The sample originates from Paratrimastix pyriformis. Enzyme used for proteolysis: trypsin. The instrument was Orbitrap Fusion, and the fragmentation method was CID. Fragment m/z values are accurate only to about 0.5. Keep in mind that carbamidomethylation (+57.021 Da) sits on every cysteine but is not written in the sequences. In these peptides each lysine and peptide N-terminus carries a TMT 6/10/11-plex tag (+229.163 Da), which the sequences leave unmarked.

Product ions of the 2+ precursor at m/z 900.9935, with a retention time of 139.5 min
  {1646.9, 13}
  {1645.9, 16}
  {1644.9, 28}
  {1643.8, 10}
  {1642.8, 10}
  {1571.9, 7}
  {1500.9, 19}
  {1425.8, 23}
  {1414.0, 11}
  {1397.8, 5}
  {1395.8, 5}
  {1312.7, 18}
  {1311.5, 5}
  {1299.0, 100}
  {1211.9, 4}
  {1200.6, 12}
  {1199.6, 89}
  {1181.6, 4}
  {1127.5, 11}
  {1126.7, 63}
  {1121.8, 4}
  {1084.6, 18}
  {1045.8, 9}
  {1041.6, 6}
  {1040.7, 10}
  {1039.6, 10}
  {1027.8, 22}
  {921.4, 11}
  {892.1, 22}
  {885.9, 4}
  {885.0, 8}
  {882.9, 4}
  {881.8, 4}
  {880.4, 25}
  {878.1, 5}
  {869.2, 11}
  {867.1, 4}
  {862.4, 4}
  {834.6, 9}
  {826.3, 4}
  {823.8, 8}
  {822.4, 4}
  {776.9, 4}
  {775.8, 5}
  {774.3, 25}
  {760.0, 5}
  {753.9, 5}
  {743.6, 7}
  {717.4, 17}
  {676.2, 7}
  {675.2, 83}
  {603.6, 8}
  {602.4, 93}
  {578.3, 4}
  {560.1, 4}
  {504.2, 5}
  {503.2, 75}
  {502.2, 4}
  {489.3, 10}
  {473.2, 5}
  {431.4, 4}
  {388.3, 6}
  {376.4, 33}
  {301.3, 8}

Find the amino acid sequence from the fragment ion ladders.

Since the precursor at m/z 900.9935 has charge 2+, its neutral mass is 1799.972 Da.

y series read C-terminus first; origin at water plus a proton (19.018):
y1 376.4: +357.4 = K(+229.16)
y2 489.3: +112.9 = L/I
y3 602.4: +113.1 = L/I
y4 717.4: +115.0 = D
y5 880.4: +163.0 = Y
y6 1027.8: +147.4 = F
y7 1126.7: +98.9 = V
y9 1299.0: +172.3 = a gap that may be A + T, or D + G (this step gives no order)
y10 1414.0: +115.0 = D
y11 1500.9: +86.9 = S
From the last y ion to the whole peptide (MH+): 300.1 = A with the terminal +229.16

Series: b; read from: N-terminus; start: a proton (1.007):
b1 301.3: +300.3 = A with the terminal +229.16
b2 388.3: +87.0 = S
b3 503.2: +114.9 = D
b5 675.2: +172.0 = a gap that may be A + T, or D + G (this step gives no order)
b6 774.3: +99.1 = V
b7 921.4: +147.1 = F
b8 1084.6: +163.2 = Y
b9 1199.6: +115.0 = D
b10 1312.7: +113.1 = L/I
b11 1425.8: +113.1 = L/I
What remains between the final b ion and the whole peptide (MH+, less water)? 357.2 = K(+229.16)

These steps get as far as ASD[172.0]VFYDLLK, leaving the gaps open. Mass does not tell L from I, so L stands for either.

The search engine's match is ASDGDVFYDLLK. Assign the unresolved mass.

The gap of 172.0 is GD, calculated 172.048.
Whole peptide: calculated 1799.971 Da, measured 1799.972.

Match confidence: 0.99
What each peak is: 376.4 is y1 +K | 489.3 is y2 +L | 602.4 is y3 +L | 717.4 is y4 +D | 880.4 is y5 +Y | 1027.8 is y6 +F | 1126.7 is y7 +V | 1299.0 is y9 +GD | 1414.0 is y10 +D | 1500.9 is y11 +S | 301.3 is b1 +A | 388.3 is b2 +S | 503.2 is b3 +D | 675.2 is b5 +GD | 774.3 is b6 +V | 921.4 is b7 +F | 1084.6 is b8 +Y | 1199.6 is b9 +D | 1312.7 is b10 +L | 1425.8 is b11 +L | 1395.8 is y10-H2O | 1181.6 is b9-H2O | 1397.8 is a11 | 892.1 is p-H2O²⁺ | 504.2 is b3+i | 603.6 is y3+i | 676.2 is b5+i | 1200.6 is b9+i